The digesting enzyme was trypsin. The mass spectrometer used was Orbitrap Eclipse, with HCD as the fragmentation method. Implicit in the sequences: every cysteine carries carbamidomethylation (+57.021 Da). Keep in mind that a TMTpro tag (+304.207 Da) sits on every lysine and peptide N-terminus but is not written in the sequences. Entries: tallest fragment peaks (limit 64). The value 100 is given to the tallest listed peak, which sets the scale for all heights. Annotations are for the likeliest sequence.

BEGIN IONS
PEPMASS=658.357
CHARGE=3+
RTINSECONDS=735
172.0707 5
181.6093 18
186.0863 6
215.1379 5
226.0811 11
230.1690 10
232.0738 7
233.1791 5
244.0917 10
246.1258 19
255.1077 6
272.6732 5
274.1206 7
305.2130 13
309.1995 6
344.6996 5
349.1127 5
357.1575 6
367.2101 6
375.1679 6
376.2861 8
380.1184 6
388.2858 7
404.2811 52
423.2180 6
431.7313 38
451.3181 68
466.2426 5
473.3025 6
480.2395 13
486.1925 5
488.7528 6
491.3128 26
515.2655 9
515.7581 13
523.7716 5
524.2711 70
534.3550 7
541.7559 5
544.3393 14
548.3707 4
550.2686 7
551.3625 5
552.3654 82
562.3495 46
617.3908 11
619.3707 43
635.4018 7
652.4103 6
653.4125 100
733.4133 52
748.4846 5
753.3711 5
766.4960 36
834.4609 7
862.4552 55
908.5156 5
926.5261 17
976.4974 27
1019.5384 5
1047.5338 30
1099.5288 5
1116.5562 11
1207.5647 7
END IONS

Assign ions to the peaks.
653.4125 -> y3; 552.3654 -> y2; 451.3181 -> y1; 862.4552 -> b6; 404.2811 -> b1; 733.4133 -> b5; 562.3495 -> b3; 619.3707 -> b4; 766.4960 -> y4; 1047.5338 -> b8; 976.4974 -> b7; 491.3128 -> b2; 246.1258 -> int. CL-CO; 926.5261 -> y5; 544.3393 -> b3-H2O; 305.2130 -> whole tag; 226.0811 -> int. NE-H2O; 244.0917 -> int. NE; 376.2861 -> a1; 635.4018 -> y3-H2O; 534.3550 -> a3; 274.1206 -> int. CL; 1207.5647 -> b9; 834.4609 -> a6; 232.0738 -> int. AC; 473.3025 -> b2-H2O; 357.1575 -> int. CLT-H2O; 186.0863 -> int. NA; 375.1679 -> int. CLT; 172.0707 -> int. GN; 1019.5384 -> a8; 748.4846 -> y4-H2O; 908.5156 -> y5-H2O; 215.1379 -> int. LT

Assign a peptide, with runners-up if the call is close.
VSAGNENACLTTK
How sure: 0.99